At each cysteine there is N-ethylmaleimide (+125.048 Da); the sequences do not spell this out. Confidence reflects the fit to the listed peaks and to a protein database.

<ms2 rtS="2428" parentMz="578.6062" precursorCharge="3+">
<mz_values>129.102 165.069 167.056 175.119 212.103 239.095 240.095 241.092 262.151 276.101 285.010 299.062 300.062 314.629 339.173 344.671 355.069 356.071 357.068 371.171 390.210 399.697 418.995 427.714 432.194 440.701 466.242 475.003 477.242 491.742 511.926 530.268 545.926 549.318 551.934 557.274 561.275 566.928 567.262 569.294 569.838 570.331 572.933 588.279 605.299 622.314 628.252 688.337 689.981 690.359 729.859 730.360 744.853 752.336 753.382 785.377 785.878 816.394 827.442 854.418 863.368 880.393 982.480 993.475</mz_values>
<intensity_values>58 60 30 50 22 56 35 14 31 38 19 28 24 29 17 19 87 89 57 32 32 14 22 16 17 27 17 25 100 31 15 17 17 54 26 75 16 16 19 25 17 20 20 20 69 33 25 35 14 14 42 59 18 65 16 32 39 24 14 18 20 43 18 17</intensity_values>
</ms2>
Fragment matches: {"175.119": "y1", "212.103": "b2-CH4SO", "262.151": "y2", "276.101": "b2", "314.629": "b5++", "371.171": "b6++", "390.210": "y3", "427.714": "b7++", "440.701": "y7++", "466.242": "int. SQHL", "477.242": "y4", "491.742": "b8++", "557.274": "precursor-CH4SO+++", "572.933": "precursor-NH3+++", "588.279": "y5-NH3", "605.299": "y5", "622.314": "y10++", "628.252": "b5", "688.337": "y6-CH4SO", "729.859": "y12++", "730.360": "y12++ isotope", "752.336": "y6", "785.377": "y13-NH3++", "785.878": "y13-NH3++ isotope", "816.394": "y7-CH4SO", "854.418": "b7", "863.368": "y7-NH3", "880.393": "y7", "982.480": "b8", "993.475": "y8"}
Likeliest peptide: M[+15.9949]QSQHLLQM[+15.9949]QSQSR
Probability: 99%
Could also be: none close
Mods: oxidation on M1 and oxidation on M9 | Intensity explained: 52% | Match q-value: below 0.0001 | Precursor neutral mass: 1732.797 Da | Residues the ladder does not order: M1-Q2, S3-Q4

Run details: Source organism: Drosophila melanogaster. The sample: strain: S2R+; material: cells; genotype: control knockdown (lacZ dsRNA). Proteins were proteolysed with trypsin. The mass spectrometer used was Q Exactive Plus, with HCD as the fragmentation method.